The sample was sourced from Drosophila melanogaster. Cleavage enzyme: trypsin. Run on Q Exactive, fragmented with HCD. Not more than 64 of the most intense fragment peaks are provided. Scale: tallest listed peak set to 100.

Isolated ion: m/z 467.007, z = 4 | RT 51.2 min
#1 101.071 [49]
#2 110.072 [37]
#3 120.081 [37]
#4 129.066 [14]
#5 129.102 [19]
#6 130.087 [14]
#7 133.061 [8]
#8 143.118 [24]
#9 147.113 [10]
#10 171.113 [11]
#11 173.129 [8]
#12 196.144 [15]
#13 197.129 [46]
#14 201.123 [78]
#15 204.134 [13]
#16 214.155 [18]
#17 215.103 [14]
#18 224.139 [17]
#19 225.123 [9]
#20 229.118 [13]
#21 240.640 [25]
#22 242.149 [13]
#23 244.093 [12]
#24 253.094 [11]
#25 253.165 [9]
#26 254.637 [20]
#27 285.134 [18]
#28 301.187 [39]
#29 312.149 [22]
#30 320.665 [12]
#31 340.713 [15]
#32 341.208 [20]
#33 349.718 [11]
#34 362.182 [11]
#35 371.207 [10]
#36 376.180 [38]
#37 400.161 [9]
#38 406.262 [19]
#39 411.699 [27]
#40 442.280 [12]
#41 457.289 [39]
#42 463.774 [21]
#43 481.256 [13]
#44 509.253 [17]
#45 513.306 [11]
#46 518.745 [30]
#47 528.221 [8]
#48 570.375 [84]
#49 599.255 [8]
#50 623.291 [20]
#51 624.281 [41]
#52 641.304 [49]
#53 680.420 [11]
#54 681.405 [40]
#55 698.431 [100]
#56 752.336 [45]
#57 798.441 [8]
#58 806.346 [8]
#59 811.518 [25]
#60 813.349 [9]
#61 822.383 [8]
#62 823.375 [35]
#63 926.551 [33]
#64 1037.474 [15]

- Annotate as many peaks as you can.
  * 147.11 = y1
* 204.13 = y2
* 301.19 = y3
* 457.29 = y4
* 570.38 = y5
* 698.43 = y6
* 349.72 = y6++
* 811.52 = y7
* 406.26 = y7++
* 926.55 = y8
* 463.77 = y8++
* 513.31 = y9++
* 242.15 = b2
* 641.30 = b5
* 129.10 = y1-H2O
* 130.09 = y1-NH3
* 681.41 = y6-NH3
* 341.21 = y6-NH3++
* 224.14 = b2-H2O
* 225.12 = b2-NH3
* 371.21 = b3-H2O
* 509.25 = b4-NH3
* 254.64 = b4-H2O++
* 623.29 = b5-H2O
* 624.28 = b5-NH3
* 312.15 = b5-H2O++
* 752.34 = b6-NH3
* 376.18 = b6-H2O++
* 822.38 = b7-H2O
* 823.38 = b7-NH3
* 411.70 = b7-H2O++
* 1037.47 = b9-NH3
* 518.75 = b9-H2O++
* 101.07 = a1
* 214.16 = a2
* 143.12 = int(AV-CO)
* 171.11 = int(AV)
* 201.12 = int(DI-CO)
* 215.10 = int(VD)
* 229.12 = int(DI)
* 244.09 = int(DQ)
* 253.09 = int(HD)
* 285.13 = int(FH)
* 400.16 = int(FHD)
* 528.22 = int(FHDQ)
* 110.07 = Imm-H
* 120.08 = Imm-F

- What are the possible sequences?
  QLFHDQAVDIQIRPGK (very high)

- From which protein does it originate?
  GH03795p (Dmel\CG18178, Q9VT38), residues 236 to 251.

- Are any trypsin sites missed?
  There are none.

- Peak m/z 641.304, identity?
  Peak m/z 641.304 -> b5: the first 5 residues (QLFHD), charge 1+.